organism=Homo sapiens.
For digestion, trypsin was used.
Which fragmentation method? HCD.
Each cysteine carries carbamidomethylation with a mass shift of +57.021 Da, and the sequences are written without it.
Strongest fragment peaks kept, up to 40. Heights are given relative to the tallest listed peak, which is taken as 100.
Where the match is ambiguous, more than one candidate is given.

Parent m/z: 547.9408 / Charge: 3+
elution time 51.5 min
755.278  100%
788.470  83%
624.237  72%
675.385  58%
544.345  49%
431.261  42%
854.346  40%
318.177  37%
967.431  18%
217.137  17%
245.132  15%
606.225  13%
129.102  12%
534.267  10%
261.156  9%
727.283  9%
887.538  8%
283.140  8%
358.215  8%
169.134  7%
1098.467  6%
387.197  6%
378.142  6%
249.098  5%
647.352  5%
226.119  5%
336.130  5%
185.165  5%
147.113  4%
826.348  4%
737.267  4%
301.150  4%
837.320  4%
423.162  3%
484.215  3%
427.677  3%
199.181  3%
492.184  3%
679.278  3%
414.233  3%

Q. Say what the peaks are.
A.
- 147.113: y(1)+
- 261.156: y(2)+
- 318.177: y(3)+
- 431.261: y(4)+
- 544.345: y(5)+
- 675.385: y(6)+
- 788.470: y(7)+
- 887.538: y(8)+
- 249.098: b(2)+
- 336.130: b(3)+
- 423.162: b(4)+
- 624.237: b(6)+
- 755.278: b(7)+
- 378.142: b(7)++
- 854.346: b(8)+
- 427.677: b(8)++
- 967.431: b(9)+
- 484.215: b(9)++
- 1098.467: b(10)+
- 129.102: y(1)-H2O+
- 301.150: y(3)-NH3+
- 414.233: y(4)-NH3+
- 492.184: b(5)-H2O+
- 606.225: b(6)-H2O+
- 737.267: b(7)-H2O+
- 837.320: b(8)-NH3+
- 727.283: a(7)+
- 826.348: a(8)+
- 217.137: internal-IM-CO
- 245.132: internal-IM
- 358.215: internal-IML

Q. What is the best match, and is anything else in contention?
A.
1. (pyro)-QHSSSNMVIMLIGNK - 99%

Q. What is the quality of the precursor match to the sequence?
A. Computed m/z 547.9411, giving -0.5 ppm error.

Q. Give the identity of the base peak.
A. The peak at m/z 755.278 is assigned to b(7)+, which represents the first 7 residues (QHSSSNM), charge 1+.

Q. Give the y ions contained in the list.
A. y1, y2, y3, y4, y5, y6, y7 and y8.